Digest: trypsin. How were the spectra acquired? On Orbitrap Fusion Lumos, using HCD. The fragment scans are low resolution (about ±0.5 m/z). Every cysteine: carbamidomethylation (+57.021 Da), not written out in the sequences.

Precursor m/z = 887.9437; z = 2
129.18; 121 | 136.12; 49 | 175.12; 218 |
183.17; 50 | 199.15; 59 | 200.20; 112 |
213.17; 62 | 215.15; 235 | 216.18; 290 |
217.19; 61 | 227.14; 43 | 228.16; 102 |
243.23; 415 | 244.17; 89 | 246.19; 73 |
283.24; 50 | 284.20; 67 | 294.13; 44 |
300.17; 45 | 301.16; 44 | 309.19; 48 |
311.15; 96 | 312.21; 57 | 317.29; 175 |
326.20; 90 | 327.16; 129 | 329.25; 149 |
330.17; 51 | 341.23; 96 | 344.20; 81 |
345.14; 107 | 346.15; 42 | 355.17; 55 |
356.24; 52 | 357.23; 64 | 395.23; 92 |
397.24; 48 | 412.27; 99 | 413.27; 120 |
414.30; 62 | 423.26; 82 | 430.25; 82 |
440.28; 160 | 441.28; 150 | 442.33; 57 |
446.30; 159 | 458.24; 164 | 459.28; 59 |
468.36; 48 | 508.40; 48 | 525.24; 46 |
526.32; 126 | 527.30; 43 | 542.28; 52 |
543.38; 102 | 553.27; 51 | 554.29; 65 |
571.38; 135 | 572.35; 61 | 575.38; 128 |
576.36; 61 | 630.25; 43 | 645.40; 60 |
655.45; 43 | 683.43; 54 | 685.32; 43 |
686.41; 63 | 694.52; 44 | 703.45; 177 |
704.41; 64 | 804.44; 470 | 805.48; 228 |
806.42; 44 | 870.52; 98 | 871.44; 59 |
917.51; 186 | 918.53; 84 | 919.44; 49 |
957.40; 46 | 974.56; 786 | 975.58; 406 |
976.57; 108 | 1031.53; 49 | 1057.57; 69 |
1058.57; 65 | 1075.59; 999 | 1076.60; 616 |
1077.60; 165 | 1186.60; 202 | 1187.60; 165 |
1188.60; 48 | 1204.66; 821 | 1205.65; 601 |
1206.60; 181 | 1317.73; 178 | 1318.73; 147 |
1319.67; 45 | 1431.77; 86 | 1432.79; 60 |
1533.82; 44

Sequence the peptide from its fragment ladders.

The precursor, m/z 887.9437 with charge state 2+, has neutral mass 1773.873 Da.

y fragments, read from the C-terminus, starting with one water and one proton (19.018):
y1 175.12: +156.10 = R
y2 246.19: +71.07 = A
y3 317.29: +71.10 = A
y4 446.30: +129.01 = E
y5 575.38: +129.08 = E
y6 703.45: +128.07 = K/Q
y7 804.44: +100.99 = T
y8 917.51: +113.07 = L/I
y9 974.56: +57.05 = G
y10 1075.59: +101.03 = T
y11 1204.66: +129.07 = E
y12 1317.73: +113.07 = L/I
y13 1431.77: +114.04 = N
Delta (MH+ - last y): 343.11 = unidentified residues

Start at 1.007 (a proton) and follow the b series from the N-terminus:
b2 243.23: +242.22 = a mass that would fit E + L/I, or K/Q + N
b3 344.20: +100.97 = T
b4 458.24: +114.04 = N
b5 571.38: +113.14 = L/I

Result: <242.22>TNLETGLT(K/Q)EEAAR, incomplete where a mass is shown. L = Leu or Ile.

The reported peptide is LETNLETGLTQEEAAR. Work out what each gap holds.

242.22 = LE (calculated 242.127)
Whole peptide: calculated 1773.874 Da, measured 1773.873.

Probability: 99%
Assignments:
m/z 175.12: y1+
m/z 215.15: a2+
m/z 228.16: y2-H2O+
m/z 243.23: b2+
m/z 246.19: y2+
m/z 300.17: y3-NH3+
m/z 317.29: y3+
m/z 326.20: b3-H2O+
m/z 344.20: b3+
m/z 430.25: a4+
m/z 440.28: b4-H2O+
m/z 446.30: y4+
m/z 458.24: b4+
m/z 543.38: a5+
m/z 553.27: b5-H2O+
m/z 554.29: b5-NH3+
m/z 571.38: b5+
m/z 572.35: b5+ isotope
m/z 575.38: y5+
m/z 576.36: y5+ isotope
m/z 683.43: b6-NH3+
m/z 685.32: y6-H2O+
m/z 686.41: y6-NH3+
m/z 703.45: y6+
m/z 704.41: y6+ isotope
m/z 804.44: y7+
m/z 805.48: y7+ isotope
m/z 917.51: y8+
m/z 918.53: y8+ isotope
m/z 974.56: y9+
m/z 975.58: y9+ isotope
m/z 1057.57: y10-H2O+
m/z 1075.59: y10+
m/z 1076.60: y10+ isotope
m/z 1186.60: y11-H2O+
m/z 1204.66: y11+
m/z 1205.65: y11+ isotope
m/z 1317.73: y12+
m/z 1318.73: y12+ isotope
m/z 1431.77: y13+
m/z 1432.79: y13+ isotope